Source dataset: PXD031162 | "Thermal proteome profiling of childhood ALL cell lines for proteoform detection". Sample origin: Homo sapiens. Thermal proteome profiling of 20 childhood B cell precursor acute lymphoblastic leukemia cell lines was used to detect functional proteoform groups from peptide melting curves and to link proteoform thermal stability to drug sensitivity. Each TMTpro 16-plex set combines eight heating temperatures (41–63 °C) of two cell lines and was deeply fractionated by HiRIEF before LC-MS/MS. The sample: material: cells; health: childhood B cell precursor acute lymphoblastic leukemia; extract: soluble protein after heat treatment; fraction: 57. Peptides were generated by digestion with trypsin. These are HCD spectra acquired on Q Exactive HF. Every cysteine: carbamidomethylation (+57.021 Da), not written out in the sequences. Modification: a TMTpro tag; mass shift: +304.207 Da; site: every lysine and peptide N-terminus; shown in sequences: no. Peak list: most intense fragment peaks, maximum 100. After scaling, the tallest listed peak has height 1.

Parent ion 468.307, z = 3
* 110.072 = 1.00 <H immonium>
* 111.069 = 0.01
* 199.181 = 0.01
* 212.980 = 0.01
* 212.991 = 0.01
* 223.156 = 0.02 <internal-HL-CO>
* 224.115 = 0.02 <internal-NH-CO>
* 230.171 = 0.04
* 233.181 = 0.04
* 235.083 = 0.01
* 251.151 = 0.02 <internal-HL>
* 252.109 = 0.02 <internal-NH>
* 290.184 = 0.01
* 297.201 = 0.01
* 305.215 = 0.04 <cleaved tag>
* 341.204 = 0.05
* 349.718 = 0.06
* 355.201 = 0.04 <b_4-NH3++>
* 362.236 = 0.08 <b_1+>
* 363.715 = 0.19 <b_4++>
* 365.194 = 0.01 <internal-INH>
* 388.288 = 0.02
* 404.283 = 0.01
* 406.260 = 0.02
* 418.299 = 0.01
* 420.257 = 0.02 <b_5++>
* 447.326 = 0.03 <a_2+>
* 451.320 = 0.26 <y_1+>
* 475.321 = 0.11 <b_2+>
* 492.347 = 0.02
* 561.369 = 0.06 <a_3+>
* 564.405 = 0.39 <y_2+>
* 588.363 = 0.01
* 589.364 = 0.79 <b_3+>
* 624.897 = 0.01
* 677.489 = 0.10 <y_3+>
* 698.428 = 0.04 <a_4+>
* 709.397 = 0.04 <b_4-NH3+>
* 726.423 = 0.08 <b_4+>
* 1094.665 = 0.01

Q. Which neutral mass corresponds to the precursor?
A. 1401.899 Da. Working: subtract the proton mass 1.00728 from the m/z, then multiply by 3.

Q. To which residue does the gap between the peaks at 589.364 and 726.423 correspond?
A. It works out to 137.059, which fits histidine (H) (residue mass 137.059).

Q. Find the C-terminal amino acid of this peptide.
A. Lysine [K].

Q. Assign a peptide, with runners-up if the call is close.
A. GINHLLK - 99%